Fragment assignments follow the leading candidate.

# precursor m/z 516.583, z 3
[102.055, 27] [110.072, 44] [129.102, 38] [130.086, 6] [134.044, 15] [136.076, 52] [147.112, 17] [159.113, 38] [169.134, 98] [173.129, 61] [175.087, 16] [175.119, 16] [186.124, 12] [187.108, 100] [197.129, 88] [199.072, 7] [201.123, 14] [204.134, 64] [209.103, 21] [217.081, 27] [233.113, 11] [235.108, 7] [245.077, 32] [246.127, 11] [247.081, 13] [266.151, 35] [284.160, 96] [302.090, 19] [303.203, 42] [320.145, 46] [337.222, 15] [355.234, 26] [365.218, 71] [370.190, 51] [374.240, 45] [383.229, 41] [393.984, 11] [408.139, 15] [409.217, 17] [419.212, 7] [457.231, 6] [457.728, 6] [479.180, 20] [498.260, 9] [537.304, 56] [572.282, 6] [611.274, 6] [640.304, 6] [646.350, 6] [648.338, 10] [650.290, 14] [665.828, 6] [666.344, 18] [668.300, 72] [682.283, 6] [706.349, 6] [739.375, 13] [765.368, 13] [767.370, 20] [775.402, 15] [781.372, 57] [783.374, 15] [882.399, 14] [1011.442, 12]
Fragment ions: 147.112 [y1+], 204.134 [y2+], 303.203 [y3+], 374.240 [y4+], 537.304 [y5+], 666.344 [y6+], 781.372 [y7+], 201.123 [b2+], 409.217 [b4+], 611.274 [b6+], 668.300 [b7+], 767.370 [b8+], 882.399 [b9+], 1011.442 [b10+], 129.102 [y1-H2O+], 130.086 [y1-NH3+], 186.124 [y2-H2O+], 187.108 [y2-NH3+], 648.338 [y6-H2O+], 650.290 [b7-H2O+], 173.129 [a2+], 640.304 [a7+], 739.375 [a8+], 209.103 [int. AH], 217.081 [int. DE-CO], 235.108 [int. YA], 245.077 [int. DE], 408.139 [int. DEY], 479.180 [int. DEYA], 102.055 [imm E], 110.072 [imm H], 136.076 [imm Y]
Likeliest peptide: SLAHSDGVDEYAVGK [very high, 99%]
Calculated mass: 1546.7264 Da
Order not shown by the fragments: S1-L2, A3-H4, S5-D6

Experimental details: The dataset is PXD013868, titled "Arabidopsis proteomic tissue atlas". Sample from Arabidopsis thaliana. Protease for the digest: trypsin. The spectra come from Q Exactive HF, and fragmentation was by HCD.